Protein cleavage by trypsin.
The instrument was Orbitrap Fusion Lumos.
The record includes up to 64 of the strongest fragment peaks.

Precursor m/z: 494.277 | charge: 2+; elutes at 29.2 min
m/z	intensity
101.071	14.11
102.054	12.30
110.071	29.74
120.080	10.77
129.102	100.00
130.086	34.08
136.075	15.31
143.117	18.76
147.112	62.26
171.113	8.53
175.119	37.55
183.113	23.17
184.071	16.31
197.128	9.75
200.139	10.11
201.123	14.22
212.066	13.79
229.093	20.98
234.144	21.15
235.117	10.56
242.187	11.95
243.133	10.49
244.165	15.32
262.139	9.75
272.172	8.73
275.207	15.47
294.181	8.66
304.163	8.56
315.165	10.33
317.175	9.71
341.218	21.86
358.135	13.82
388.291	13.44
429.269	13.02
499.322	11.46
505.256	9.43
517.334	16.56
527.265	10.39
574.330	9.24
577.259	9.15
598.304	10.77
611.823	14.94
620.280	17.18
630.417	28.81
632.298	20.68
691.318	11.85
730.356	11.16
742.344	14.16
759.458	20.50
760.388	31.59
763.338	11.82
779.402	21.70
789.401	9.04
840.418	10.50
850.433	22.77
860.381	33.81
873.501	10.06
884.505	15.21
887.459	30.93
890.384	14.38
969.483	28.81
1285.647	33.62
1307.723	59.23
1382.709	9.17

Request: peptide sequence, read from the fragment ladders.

The uncharged mass of the precursor at m/z 494.277 (2+) is 986.539 Da.

With water plus a proton (19.018) as the starting point, the y ladder from the C-terminus reads:
y1 147.112: +128.094 = K
y2 275.207: +128.095 = K
y3 388.291: +113.084 = L/I
y4 517.334: +129.043 = E
y5 630.417: +113.083 = L/I
y6 759.458: +129.041 = E
y7 873.501: +114.043 = N
Final y -> MH+: 114.05 = N

b ladder, starting at 1.007 for a proton, read from the N-terminus:
b2 229.093: +228.086 = maybe M + P, or N + N; order not shown
b3 358.135: +129.042 = E

NNEIELKK is the matched peptide, and its calculated mass is 986.540 Da. Caveat: nothing in these steps tells L from I.

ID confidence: very strong, 99%
Marked peaks:
102.054 → immonium E
129.102 → y1-H2O
130.086 → y1-NH3
147.112 → y1
212.066 → b2-NH3
229.093 → b2
275.207 → y2
358.135 → b3
388.291 → y3
499.322 → y4-H2O
517.334 → y4
630.417 → y5
759.458 → y6
873.501 → y7